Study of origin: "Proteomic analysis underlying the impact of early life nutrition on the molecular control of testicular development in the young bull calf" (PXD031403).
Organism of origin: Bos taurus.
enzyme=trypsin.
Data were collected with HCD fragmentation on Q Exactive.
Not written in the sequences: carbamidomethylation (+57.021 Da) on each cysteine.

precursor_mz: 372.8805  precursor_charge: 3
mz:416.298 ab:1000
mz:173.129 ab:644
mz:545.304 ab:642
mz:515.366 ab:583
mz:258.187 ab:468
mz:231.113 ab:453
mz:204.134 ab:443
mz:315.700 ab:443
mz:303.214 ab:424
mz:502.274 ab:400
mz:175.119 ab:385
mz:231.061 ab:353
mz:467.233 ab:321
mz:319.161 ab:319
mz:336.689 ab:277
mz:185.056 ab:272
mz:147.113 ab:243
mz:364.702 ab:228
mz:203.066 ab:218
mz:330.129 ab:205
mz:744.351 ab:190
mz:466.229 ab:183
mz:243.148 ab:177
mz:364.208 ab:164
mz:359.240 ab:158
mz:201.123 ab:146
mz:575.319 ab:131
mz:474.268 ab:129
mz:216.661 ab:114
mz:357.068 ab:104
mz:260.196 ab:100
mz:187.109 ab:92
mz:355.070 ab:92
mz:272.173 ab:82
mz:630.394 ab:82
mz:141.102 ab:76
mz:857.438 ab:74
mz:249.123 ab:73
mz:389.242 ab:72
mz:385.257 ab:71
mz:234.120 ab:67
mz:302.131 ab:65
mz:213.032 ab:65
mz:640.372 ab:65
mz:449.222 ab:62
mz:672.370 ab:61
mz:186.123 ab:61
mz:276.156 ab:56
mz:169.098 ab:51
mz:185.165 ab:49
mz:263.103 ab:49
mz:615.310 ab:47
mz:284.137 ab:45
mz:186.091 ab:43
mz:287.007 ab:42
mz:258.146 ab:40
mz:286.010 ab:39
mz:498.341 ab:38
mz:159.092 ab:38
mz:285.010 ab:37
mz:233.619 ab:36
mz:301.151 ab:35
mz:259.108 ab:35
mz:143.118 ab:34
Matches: {"LSRLEEELK": 0.95}
Modified residues: none
Monoisotopic mass: 1115.6186 Da
Explained intensity: 16%
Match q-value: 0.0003
Protein: Early endosome antigen 1 (EEA1, A0AAA9T7M1)
Organism: Bos taurus
Precursor neutral mass: 1115.620 Da
Fragment annotation: 147.113 is y1, 173.129 is a2, 201.123 is b2, 260.196 is y2, 364.702 is b6 2+, 389.242 is y3, 502.274 is y8 2+, 857.438 is b7